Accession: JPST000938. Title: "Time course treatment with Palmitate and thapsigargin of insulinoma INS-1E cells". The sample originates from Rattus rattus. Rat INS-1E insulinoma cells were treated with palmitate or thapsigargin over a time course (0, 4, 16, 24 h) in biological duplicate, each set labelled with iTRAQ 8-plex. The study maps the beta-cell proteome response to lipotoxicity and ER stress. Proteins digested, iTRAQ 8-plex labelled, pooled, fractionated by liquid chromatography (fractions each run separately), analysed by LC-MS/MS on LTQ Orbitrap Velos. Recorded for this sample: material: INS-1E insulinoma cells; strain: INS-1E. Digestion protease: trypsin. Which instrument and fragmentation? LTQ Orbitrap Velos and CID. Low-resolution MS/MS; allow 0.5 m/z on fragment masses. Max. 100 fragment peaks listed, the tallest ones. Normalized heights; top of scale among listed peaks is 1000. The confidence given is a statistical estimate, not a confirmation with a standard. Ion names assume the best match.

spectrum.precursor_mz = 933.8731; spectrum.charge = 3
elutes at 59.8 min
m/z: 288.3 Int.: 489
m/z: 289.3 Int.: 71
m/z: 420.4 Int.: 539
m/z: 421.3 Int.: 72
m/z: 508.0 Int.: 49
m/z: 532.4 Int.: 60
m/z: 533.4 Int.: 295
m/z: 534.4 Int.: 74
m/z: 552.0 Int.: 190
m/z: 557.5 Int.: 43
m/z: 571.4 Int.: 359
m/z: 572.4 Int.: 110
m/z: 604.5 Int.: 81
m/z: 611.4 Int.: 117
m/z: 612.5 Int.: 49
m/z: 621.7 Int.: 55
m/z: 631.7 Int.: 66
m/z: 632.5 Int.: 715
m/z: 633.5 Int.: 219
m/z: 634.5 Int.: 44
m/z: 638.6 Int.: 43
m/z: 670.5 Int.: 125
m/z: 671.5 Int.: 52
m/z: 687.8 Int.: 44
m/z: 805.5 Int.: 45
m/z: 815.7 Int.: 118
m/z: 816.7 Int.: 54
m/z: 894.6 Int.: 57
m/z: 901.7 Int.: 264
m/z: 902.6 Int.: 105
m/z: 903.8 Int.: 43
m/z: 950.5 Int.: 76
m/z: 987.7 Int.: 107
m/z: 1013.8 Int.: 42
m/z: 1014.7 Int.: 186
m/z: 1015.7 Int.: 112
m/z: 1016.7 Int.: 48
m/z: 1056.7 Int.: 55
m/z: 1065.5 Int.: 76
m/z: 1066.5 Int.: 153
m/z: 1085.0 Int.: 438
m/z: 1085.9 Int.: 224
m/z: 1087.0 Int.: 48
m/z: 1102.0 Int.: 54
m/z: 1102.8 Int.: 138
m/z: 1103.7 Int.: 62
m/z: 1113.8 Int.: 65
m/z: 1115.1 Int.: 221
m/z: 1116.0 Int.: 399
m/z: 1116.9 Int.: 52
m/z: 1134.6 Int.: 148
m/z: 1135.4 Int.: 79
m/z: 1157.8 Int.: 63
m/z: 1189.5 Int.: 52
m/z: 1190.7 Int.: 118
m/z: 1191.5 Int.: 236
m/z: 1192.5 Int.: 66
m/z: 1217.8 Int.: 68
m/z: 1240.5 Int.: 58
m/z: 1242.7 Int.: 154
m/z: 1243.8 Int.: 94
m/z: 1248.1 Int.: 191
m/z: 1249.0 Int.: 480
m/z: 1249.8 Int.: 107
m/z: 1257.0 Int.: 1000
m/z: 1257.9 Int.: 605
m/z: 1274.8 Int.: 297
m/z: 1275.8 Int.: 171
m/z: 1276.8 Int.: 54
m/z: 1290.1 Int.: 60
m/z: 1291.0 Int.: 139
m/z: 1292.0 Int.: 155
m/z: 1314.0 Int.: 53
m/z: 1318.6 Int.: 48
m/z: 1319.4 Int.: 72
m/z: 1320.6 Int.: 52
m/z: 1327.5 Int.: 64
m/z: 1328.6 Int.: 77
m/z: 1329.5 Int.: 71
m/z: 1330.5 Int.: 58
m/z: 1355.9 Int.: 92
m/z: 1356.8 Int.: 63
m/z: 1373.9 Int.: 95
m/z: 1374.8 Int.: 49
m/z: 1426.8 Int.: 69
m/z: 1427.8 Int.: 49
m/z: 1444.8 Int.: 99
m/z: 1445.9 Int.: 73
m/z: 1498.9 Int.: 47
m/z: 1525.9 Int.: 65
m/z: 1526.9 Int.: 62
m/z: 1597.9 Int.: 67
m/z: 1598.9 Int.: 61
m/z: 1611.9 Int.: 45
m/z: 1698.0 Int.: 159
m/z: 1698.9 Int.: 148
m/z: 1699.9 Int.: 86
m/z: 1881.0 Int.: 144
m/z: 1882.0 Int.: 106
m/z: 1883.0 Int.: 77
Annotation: 288.3: y2 +IR | 571.4: y5 +PAD | 670.5: y6 +V | 1102.8: y7 +K[iTRAQ8plex] | 552.0: y7++ | 1217.8: y8 +D | 1274.8: y9 +G | 1373.9: y10 +V | 1444.8: y11 +A | 1085.0: y18++ | 1134.6: y19++ +V | 420.4: b1 +[iTRAQ8plex]-D | 533.4: b2 +I | 632.5: b3 +V | 901.7: b6 +PGD | 1014.7: b7 +I | 1113.8: b8 +V | 1242.7: b9 +E | 1355.9: b10 +I | 1426.8: b11 +A | 1525.9: b12 +V | 1698.0: b14 +GD | 1115.1: b16++ +K[iTRAQ8plex]V | 1257.0: b19++ +PAD | 1056.7: b15-H2O++ | 604.5: a3 | 1248.1: b19-H2O++ or b19-NH3++ | 421.3: b1 isotope | 534.4: b2 isotope | 572.4: y5 isotope | 633.5: b3 isotope | 671.5: y6 isotope | 902.6: b6 isotope | 1015.7: b7 isotope | 1103.7: y7 isotope | 1243.8: b9 isotope | 1275.8: y9 isotope | 1374.8: y10 isotope | 1427.8: b11 isotope | 1445.9: y11 isotope | 1526.9: b12 isotope | 1698.9: b14 isotope
Best candidate: [iTRAQ8plex]-DIVPGDIVEIAVGDK[iTRAQ8plex]VPADIR
Assignment confidence: 99%
Modified residues: an iTRAQ 8-plex tag on the N-terminus and an iTRAQ 8-plex tag on K15
Elemental formula: C111[13C]14H211N31[15N]2O38
Calculated monoisotopic mass: 2798.6003 Da
Mass error: -1.0 ppm
Matched intensity: 59%
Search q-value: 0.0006
Protein: Sarcoplasmic/endoplasmic reticulum calcium ATPase 2 (Atp2a2, P11507)
Location: 144-164
Neutral mass: 2798.597 Da
Order taken from the database: P4-D6, P17-D19, I20-R21